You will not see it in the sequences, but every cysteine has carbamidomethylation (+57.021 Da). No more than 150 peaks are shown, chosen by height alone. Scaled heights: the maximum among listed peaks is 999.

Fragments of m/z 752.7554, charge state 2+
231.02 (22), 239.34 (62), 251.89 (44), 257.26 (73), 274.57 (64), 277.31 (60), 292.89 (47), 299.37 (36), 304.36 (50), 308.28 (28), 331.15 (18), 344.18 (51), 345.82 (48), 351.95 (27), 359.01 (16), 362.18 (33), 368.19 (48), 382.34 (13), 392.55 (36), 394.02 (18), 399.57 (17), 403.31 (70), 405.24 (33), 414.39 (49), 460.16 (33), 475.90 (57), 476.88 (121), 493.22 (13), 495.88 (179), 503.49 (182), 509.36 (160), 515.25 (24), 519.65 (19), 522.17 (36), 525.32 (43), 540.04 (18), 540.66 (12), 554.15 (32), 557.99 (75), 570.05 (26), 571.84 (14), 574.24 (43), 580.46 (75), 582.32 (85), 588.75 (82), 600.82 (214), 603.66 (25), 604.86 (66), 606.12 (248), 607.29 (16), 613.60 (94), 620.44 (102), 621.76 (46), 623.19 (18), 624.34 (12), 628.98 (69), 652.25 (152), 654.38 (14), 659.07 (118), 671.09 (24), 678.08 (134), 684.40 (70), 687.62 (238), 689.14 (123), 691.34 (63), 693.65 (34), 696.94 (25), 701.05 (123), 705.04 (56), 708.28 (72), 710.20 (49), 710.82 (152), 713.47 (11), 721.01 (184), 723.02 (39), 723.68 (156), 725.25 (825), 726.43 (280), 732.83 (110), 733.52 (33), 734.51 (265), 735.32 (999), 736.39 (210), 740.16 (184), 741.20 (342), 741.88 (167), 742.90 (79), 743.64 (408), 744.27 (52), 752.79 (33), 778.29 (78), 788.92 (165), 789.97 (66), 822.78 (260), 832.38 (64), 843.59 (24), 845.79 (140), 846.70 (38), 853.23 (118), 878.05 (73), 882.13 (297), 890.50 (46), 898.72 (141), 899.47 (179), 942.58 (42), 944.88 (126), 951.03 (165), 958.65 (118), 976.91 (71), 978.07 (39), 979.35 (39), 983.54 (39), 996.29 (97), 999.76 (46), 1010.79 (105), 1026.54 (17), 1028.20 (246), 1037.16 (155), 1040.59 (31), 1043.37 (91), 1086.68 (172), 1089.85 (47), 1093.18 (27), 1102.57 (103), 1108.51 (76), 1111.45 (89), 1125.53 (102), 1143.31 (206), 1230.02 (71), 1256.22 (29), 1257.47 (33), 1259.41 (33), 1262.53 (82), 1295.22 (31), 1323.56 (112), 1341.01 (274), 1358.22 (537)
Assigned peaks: 362.18 y3; 476.88 y4; 996.29 y8; 1111.45 y9; 231.02 b2; 1028.20 b8; 1143.31 b9; 1358.22 b11; 460.16 y4-17; 1093.18 y9-18; 606.12 y5 or b5-17; 882.13 y7 or b7-17; 743.64 precursor-18^2
ID: DDYDNEM[Oxidation]EDSQQ
Conf.: high
Mods: oxidation on M7
Molecular formula: C57H81N15O31S
Precursor error: +1.3 ppm
Explained intensity: 17%
Bonds covered: 6 of 11
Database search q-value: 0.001
Residues whose order the peaks leave open: N5-E8, S10-Q11

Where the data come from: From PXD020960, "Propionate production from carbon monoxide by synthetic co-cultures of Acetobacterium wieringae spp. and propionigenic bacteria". Species in the dataset: Acetobacterium wieringae and Anaerotignum neopropionicum DSM 3847. Experimental condition: strain: Acetobacterium wieringae strain JM + Anaerotignum neopropionicum DSM 3847; material: cell pellet; treatment: carbon monoxide with 20 mM acetate; medium: basal medium with 1 mM formate, 0.1 g/L yeast extract, 20 mM acetate, CO/N2/CO2 (50:30:20) headspace; time: day 15; extract: SDS lysate, in-gel trypsin digest; fraction: gel slice 1. Digested with trypsin. Acquired on LTQ Orbitrap with CID. MS2 resolution: low (0.5 m/z tolerance).